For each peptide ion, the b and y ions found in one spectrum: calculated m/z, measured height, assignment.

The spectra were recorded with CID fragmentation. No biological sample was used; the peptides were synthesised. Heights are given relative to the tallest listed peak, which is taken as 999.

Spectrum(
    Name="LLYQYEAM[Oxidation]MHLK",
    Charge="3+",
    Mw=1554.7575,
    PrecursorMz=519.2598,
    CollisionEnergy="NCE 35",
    data=[(147.113, 1, "y1"), (199.132, 94, "y3 2+"), (227.175, 62, "b2"), (260.197, 3, "y2"), (338.169, 4, "y5 2+"), (373.688, 9, "y6 2+"), (390.239, 8, "b3"), (397.256, 3, "y3"), (438.209, 4, "y7 2+"), (528.296, 2, "y4"), (583.770, 27, "y9 2+"), (648.791, 9, "b10 2+"), (665.302, 999, "y10 2+"), (675.332, 6, "y5"), (681.361, 5, "b5"), (705.333, 3, "b11 2+"), (721.844, 97, "y11 2+"), (746.369, 11, "y6"), (810.403, 3, "b6"), (875.411, 4, "y7"), (881.440, 1, "b7"), (1028.476, 1, "b8"), (1038.475, 7, "y8")]
)

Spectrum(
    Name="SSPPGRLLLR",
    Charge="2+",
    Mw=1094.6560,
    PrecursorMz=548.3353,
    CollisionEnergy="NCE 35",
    data=[(175.071, 207, "b2"), (175.119, 207, "y1"), (272.124, 5, "b3"), (288.203, 31, "y2"), (335.740, 17, "y5 2+"), (348.195, 12, "b7 2+"), (364.250, 16, "y6 2+"), (369.177, 12, "b4"), (401.287, 68, "y3"), (404.737, 109, "b8 2+"), (412.777, 35, "y7 2+"), (461.279, 999, "b9 2+"), (461.303, 999, "y8 2+"), (504.819, 103, "y9 2+"), (514.371, 104, "y4"), (582.299, 46, "b6"), (670.472, 3, "y5"), (695.383, 15, "b7"), (727.494, 22, "y6"), (808.468, 174, "b8"), (824.547, 52, "y7"), (921.552, 513, "b9"), (921.599, 513, "y8")]
)

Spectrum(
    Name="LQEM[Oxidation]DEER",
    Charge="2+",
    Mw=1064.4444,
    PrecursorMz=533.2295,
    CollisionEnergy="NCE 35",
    data=[(175.119, 47, "y1"), (242.150, 266, "b2"), (274.619, 11, "y4 2+"), (304.162, 145, "y2"), (371.193, 58, "b3"), (412.658, 5, "y6 2+"), (433.204, 92, "y3"), (476.687, 108, "y7 2+"), (518.228, 54, "b4"), (548.231, 80, "y4"), (633.255, 45, "b5"), (695.266, 183, "y5"), (762.297, 44, "b6"), (824.309, 999, "y6"), (891.340, 37, "b7"), (952.368, 35, "y7")]
)

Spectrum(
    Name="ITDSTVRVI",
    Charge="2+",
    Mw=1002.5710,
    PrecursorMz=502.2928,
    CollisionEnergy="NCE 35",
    data=[(215.139, 362, "b2"), (231.170, 131, "y2"), (294.197, 22, "y5 2+"), (330.166, 111, "b3"), (337.713, 10, "y6 2+"), (387.211, 376, "b7 2+"), (387.271, 376, "y3"), (395.227, 62, "y7 2+"), (417.198, 126, "b4"), (436.745, 614, "b8 2+"), (486.340, 595, "y4"), (518.246, 75, "b5"), (587.388, 178, "y5"), (617.314, 128, "b6"), (674.420, 207, "y6"), (773.415, 296, "b7"), (789.446, 999, "y7"), (872.484, 267, "b8"), (890.494, 186, "y8")]
)

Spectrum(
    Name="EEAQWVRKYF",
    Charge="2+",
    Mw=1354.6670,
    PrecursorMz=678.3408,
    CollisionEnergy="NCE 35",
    data=[(259.092, 33, "b2"), (329.150, 204, "y2"), (330.130, 38, "b3"), (449.750, 48, "y6 2+"), (450.222, 48, "b7 2+"), (457.245, 89, "y3"), (458.188, 47, "b4"), (514.270, 35, "b8 2+"), (549.298, 620, "y8 2+"), (595.801, 999, "b9 2+"), (613.346, 448, "y4"), (613.819, 448, "y9 2+"), (644.267, 42, "b5"), (712.414, 214, "y5"), (743.336, 29, "b6"), (898.493, 312, "y6"), (899.437, 218, "b7"), (1026.552, 61, "y7"), (1027.532, 274, "b8"), (1097.589, 41, "y8"), (1190.595, 10, "b9"), (1226.632, 1, "y9")]
)

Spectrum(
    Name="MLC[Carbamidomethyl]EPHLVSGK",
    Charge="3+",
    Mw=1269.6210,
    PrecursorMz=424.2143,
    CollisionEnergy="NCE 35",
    data=[(147.113, 2, "y1"), (204.134, 2, "y2"), (245.132, 95, "b2"), (252.163, 1, "y5 2+"), (291.166, 17, "y3"), (320.692, 10, "y6 2+"), (369.219, 191, "y7 2+"), (384.662, 14, "b6 2+"), (390.235, 13, "y4"), (405.162, 16, "b3"), (433.740, 7, "y8 2+"), (441.204, 4, "b7 2+"), (503.319, 18, "y5"), (513.755, 999, "y9 2+"), (534.205, 52, "b4"), (534.254, 52, "b9 2+"), (562.765, 2, "b10 2+"), (570.298, 237, "y10 2+"), (631.258, 1, "b5"), (640.378, 5, "y6"), (737.430, 58, "y7"), (768.317, 1, "b6"), (866.473, 9, "y8"), (881.401, 1, "b7"), (980.469, 1, "b8"), (1026.504, 1, "y9")]
)